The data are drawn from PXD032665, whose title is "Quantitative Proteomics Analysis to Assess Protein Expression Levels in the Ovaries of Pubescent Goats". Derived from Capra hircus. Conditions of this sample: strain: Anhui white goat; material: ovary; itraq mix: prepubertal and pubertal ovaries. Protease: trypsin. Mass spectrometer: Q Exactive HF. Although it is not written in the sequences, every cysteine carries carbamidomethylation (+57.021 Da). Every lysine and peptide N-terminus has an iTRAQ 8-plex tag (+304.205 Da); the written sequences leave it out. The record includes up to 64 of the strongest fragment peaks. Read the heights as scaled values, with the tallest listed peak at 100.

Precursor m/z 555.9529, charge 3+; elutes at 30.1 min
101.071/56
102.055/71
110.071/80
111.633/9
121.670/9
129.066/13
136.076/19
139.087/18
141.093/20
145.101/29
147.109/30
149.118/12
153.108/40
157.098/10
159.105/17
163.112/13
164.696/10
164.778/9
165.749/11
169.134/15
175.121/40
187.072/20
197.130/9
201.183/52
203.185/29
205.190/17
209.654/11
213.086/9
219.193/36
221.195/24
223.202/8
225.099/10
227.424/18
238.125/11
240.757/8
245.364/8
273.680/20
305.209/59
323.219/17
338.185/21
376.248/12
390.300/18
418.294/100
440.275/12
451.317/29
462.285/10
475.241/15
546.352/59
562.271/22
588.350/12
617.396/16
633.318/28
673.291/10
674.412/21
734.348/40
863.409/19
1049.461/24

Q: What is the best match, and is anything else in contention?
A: LQAGEETASHYR
Probability: 99%
Not ruled out: none in contention

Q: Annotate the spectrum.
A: imm(Q) (101.07), imm(E) (102.06), imm(H) (110.07), imm(Y) (136.08), y(1) (175.12), y(3)^2 (238.13), y(2) (338.19), a(1) (390.30), b(1) (418.29), y(3) (475.24), b(2) (546.35), y(4) (562.27), b(3) (617.40), y(5) (633.32), b(4) (674.41), y(6) (734.35), y(7) (863.41), y(9) (1049.46)

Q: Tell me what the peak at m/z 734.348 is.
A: mz=734.348; ion=y(6); description=the last 6 residues (TASHYR), charge 1+

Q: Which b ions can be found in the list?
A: b1, b2, b3 and b4.